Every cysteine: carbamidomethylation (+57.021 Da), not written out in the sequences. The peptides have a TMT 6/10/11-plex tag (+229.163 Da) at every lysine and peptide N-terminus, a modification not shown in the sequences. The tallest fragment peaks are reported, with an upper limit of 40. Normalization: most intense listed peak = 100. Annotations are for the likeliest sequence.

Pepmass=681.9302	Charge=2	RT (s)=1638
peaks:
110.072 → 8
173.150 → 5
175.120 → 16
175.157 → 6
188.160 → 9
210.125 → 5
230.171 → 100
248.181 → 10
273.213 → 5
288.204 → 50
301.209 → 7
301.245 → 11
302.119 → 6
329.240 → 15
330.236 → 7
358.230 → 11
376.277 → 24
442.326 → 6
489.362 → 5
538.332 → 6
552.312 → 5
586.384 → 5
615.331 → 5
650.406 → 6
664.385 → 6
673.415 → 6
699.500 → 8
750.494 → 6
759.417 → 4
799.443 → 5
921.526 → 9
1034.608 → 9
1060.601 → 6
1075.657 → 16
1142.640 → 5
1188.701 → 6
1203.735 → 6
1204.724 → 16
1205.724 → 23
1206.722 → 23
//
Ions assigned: 376.277 = y1 +K | 664.385 = y4 +SNS | 921.526 = y7 +GSL | 1034.608 = y8 +I | 329.240 = b1 +V | 442.326 = b2 +I | 586.384 = b4 +GS | 301.245 = a1 | 673.415 = p-NH3^2 | 230.171 = intact tag
Ranked matches:
  VIGSLSNSK: 90%
Error: +12.8 ppm; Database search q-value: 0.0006; Protein: Endothelin-converting enzyme 1 (ECE1, P42892); Position in protein: 739-747; Protein's organism: Homo sapiens; Order taken from the database: G3-S4, S6-S8

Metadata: Organism(s): Homo sapiens. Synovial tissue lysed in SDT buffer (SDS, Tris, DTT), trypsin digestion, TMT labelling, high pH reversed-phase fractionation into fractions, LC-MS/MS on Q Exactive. Sample details: run type: fraction series; material: synovial tissue; mixed groups: rheumatoid arthritis pools and osteoarthritis pools; extract: high pH reversed-phase peptide fraction. Peptides were generated by digestion with trypsin. Which instrument and fragmentation? Q Exactive and HCD.